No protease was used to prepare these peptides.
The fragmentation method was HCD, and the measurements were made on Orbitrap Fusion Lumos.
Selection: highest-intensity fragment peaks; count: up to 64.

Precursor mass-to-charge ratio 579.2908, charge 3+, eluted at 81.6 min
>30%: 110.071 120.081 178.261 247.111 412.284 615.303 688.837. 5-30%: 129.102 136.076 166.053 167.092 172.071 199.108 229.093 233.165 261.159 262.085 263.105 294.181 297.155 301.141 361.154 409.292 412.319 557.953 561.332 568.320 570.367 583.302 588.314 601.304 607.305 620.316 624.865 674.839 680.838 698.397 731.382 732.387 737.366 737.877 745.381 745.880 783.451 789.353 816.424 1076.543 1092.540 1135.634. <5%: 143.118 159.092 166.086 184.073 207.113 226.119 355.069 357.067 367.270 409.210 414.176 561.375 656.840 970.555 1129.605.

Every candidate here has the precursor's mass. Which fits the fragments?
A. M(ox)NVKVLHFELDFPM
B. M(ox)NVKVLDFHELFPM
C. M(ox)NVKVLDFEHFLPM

M(ox)NVKVLDFEHFLPM, option C.

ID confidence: 0.99
Assignments: 110.071 -> imm H, 120.081 -> imm F, 233.165 -> int. FL-CO, 247.111 -> y2, 261.159 -> int. FL, 262.085 -> b2, 297.155 -> b3-CH4SO, 361.154 -> b3, 414.176 -> int. FEH, 557.953 -> parent-CH4SO+++, 588.314 -> b5, 615.303 -> b10++, 688.837 -> b11++, 745.381 -> b12++, 745.880 -> b12++ 13C, 816.424 -> b7, 1092.540 -> b9